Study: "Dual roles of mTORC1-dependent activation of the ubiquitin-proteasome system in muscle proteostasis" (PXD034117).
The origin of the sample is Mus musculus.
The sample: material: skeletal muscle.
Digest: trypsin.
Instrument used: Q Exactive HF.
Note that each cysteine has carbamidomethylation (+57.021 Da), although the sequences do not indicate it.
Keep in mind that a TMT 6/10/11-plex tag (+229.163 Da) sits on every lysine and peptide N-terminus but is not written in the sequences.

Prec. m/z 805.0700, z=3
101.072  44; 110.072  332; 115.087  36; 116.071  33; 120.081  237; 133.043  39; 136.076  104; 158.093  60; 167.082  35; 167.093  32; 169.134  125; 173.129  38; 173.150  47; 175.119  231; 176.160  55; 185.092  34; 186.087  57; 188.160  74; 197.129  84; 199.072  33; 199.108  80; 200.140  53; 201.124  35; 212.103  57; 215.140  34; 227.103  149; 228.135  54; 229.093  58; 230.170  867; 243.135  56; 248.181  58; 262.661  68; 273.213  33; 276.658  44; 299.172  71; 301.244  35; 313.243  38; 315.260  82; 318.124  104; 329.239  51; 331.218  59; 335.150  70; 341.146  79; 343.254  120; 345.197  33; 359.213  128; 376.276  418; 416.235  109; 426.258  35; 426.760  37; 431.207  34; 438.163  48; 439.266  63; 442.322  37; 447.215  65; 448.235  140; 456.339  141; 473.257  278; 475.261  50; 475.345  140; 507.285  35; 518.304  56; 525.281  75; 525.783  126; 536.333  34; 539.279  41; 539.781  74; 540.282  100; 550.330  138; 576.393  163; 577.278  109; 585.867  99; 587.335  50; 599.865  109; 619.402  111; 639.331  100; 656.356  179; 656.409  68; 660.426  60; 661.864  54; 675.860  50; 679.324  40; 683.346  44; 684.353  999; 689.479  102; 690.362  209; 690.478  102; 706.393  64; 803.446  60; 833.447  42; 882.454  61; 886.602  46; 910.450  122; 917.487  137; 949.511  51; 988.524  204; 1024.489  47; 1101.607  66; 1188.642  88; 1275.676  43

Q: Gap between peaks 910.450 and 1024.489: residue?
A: The match is asparagine (N): gap 114.039, residue mass 114.043.

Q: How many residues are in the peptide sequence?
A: The peptide has 20 residues.

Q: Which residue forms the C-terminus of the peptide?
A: Arginine, R.

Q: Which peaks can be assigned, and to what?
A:
y1 +R: 175.119
y2 +C: 335.150
y3 +L: 448.235
y4 +E: 577.278
y5 +L: 690.362
y6 +I: 803.446
y7 +N: 917.487
y8 +A: 988.524
y9 +L: 1101.607
y10 +S: 1188.642
y11 +S: 1275.676
b1 +E: 359.213
b2 +G: 416.235
b3 +G: 473.257
b5 +PN: 684.353
b7 +PE: 910.450
b8 +N: 1024.489
y1-NH3: 158.093
y2-NH3: 318.124
y3-NH3: 431.207
a1: 331.218
a5: 656.356
a7: 882.454
int(GGP): 212.103
int(LAN): 299.172
int(NPE): 341.146
imm. C(cam): 133.043
tag ion: 230.170

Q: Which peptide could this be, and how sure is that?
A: EGGPNPENNSSLANILELCR - 99%